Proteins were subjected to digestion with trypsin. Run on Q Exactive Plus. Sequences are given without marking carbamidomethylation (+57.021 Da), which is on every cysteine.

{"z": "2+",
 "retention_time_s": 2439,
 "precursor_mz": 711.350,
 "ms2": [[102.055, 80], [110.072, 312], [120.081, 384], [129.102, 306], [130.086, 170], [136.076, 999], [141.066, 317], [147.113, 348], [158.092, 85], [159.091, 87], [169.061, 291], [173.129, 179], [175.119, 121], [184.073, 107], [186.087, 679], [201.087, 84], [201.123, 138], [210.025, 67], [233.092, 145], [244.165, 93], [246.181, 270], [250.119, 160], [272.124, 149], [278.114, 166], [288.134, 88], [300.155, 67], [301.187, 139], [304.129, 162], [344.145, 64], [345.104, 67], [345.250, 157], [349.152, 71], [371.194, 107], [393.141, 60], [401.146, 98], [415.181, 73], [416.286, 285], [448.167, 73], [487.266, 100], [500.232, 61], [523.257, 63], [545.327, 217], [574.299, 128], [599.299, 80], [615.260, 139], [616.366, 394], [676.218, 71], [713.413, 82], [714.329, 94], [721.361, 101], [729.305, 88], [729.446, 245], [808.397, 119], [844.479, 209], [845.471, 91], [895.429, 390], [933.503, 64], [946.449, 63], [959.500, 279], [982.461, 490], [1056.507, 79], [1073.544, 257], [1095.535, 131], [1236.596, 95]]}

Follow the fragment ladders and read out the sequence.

Taking the precursor at m/z 711.350 with its charge of 2+, we get a neutral mass of 1420.685 Da.

Start at 19.018 (water plus a proton) and follow the y series from the C-terminus:
y1 147.113: +128.095 = K
y2 246.181: +99.068 = V
y3 345.250: +99.069 = V
y4 416.286: +71.036 = A
y5 545.327: +129.041 = E
y6 616.366: +71.039 = A
y7 729.446: +113.080 = L/I
y8 844.479: +115.033 = D
y9 959.500: +115.021 = D
y10 1073.544: +114.044 = N
y11 1236.596: +163.052 = Y
From: last y ion; to: whole peptide (MH+); difference: 185.10 = a gap that may be A + N, or G + K, or G + Q (this step gives no order)

The b ions, taken from the N-terminus, build up from a proton (1.007):
b2 186.087: +185.080 = a gap that may be A + N, or G + Q (this step gives no order)
b3 349.152: +163.065 = Y

These singly charged ions give only part of the sequence: {185.080}YNDDLAEAVVK. Read L as L or I.

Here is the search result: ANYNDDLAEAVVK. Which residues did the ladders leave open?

AN accounts for the 185.080 gap (calc. 185.080).
Calculated mass 1420.683 Da; observed 1420.685 Da.

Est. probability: 99%
Fragment ions: 136.08 (imm. Y) | 186.09 (b2) | 616.37 (y6) | 147.11 (y1) | 129.10 (y1-H2O) | 169.06 (b2-NH3) | 416.29 (y4) | 959.50 (y9) | 246.18 (y2) | 1073.54 (y10) | 729.45 (y7) | 545.33 (y5) | 844.48 (y8) | 130.09 (y1-NH3) | 278.11 (int NY) | 250.12 (int NY-CO) | 345.25 (y3) | 272.12 (int AEA) | 371.19 (int AEAV) | 1236.60 (y11) | 158.09 (a2) | 201.09 (int AE) | 102.06 (imm. E) | 1056.51 (y10-NH3) | 415.18 (int DDLA) | 349.15 (b3) | 676.22 (b6-NH3) | 300.16 (int DLA) | 345.10 (int NDD) | 344.15 (int DDL) | 393.14 (int YND)